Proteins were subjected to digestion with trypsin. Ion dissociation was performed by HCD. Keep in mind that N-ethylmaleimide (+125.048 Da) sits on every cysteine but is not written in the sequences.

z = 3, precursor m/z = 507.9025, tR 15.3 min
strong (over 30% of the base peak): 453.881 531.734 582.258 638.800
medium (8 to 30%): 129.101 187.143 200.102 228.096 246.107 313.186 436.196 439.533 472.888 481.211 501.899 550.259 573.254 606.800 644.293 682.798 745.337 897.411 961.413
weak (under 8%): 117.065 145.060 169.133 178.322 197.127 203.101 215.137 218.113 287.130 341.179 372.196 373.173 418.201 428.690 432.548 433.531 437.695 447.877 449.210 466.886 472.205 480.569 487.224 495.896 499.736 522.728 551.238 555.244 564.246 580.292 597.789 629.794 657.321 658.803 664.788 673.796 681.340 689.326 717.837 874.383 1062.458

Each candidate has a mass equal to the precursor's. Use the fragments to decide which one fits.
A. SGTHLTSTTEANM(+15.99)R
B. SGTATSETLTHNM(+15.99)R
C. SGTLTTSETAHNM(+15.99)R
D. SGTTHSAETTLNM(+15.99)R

Final answer: C, SGTLTTSETAHNM(+15.99)R. Compare the matched b and y ions: 6 for A, 9 for B, 18 for C and 7 for D.

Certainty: very high, 99%
Labelled peaks:
* 436.196 = y3
* 573.254 = y4
* 287.130 = y4(2+)
* 644.293 = y5
* 745.337 = y6
* 373.173 = y6(2+)
* 874.383 = y7
* 437.695 = y7(2+)
* 961.413 = y8
* 481.211 = y8(2+)
* 1062.458 = y9
* 531.734 = y9(2+)
* 582.258 = y10(2+)
* 638.800 = y11(2+)
* 689.326 = y12(2+)
* 717.837 = y13(2+)
* 145.060 = b2
* 246.107 = b3
* 372.196 = y3-CH4SO
* 555.244 = y4-H2O
* 580.292 = y5-CH4SO
* 681.340 = y6-CH4SO
* 428.690 = y7-H2O(2+)
* 897.411 = y8-CH4SO
* 449.210 = y8-CH4SO(2+)
* 472.205 = y8-H2O(2+)
* 499.736 = y9-CH4SO(2+)
* 522.728 = y9-H2O(2+)
* 550.259 = y10-CH4SO(2+)
* 606.800 = y11-CH4SO(2+)
* 629.794 = y11-H2O(2+)
* 657.321 = y12-CH4SO(2+)
* 228.096 = b3-H2O
* 341.179 = b4-H2O
* 117.065 = a2
* 218.113 = a3
* 501.899 = precursor-H2O(3+)
* 187.143 = int(TL-CO)
* 197.127 = int(TL-H2O)
* 203.101 = int(TT)
* 215.137 = int(TL)